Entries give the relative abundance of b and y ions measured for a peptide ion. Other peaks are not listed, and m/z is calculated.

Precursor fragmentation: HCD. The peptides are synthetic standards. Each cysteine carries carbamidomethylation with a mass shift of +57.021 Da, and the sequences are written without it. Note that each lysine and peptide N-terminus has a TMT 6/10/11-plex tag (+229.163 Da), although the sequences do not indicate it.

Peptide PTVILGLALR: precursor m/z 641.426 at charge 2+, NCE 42
175.119 999 y1
288.203 70 y2
359.240 90 y3
428.271 310 b2
472.324 40 y4
527.339 569 b3
529.346 160 y5
640.423 589 b4
642.430 190 y6
753.507 200 b5
755.514 190 y7
810.529 669 b6
854.582 120 y8
923.613 200 b7
955.630 130 y9
994.650 150 b8

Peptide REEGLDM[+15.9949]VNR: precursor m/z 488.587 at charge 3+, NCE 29
175.119 130 y1
193.639 20 b1 2+
258.161 40 b2 2+
289.162 40 y2
322.682 190 b3 2+
325.650 40 y5 2+
351.193 40 b4 2+
388.230 80 y3
407.735 40 b5 2+
465.248 999 b6 2+
535.266 160 y4
538.766 130 b7 2+
588.300 110 b8 2+
645.321 150 b9 2+
650.293 80 y5
820.398 50 y7

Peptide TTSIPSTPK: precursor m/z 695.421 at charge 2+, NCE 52
331.218 839 b1
376.276 490 y1
432.266 859 b2
473.328 919 y2
519.298 999 b3
574.376 70 y3
632.382 130 b4
661.408 30 y4
729.434 10 b5
758.461 60 y5

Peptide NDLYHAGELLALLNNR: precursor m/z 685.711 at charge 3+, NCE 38
175.119 70 y1
289.162 20 y2
344.213 20 b1
403.205 60 y3
436.727 490 b5 2+
459.240 350 b2
472.245 250 b6 2+
500.756 300 b7 2+
516.289 110 y4
565.277 679 b8 2+
572.324 470 b3
621.819 230 b9 2+
629.373 170 y5
660.873 40 y12 2+
678.361 70 b10 2+
700.410 390 y6
713.880 40 b11 2+
735.387 999 b4
813.494 300 y7
872.446 60 b5
926.578 170 y8
943.484 10 b6
1055.621 60 y9
1112.642 310 y10
1129.548 20 b8
1183.679 230 y11
1320.738 10 y12

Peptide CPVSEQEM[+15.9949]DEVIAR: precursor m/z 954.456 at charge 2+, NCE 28
175.119 160 y1
246.156 50 y2
359.240 50 y3
390.201 999 b1
458.309 120 y4
487.254 20 b2
586.322 200 b3
587.351 400 y5
661.798 20 y11 2+
673.354 60 b4
702.378 30 y6
759.859 80 y13 2+
802.397 120 b5
849.413 30 y7
978.456 20 y8
1059.498 70 b7
1106.515 40 y9
1235.557 20 y10
1321.560 70 b9
1322.589 60 y11
1450.603 20 b10
1518.710 120 y13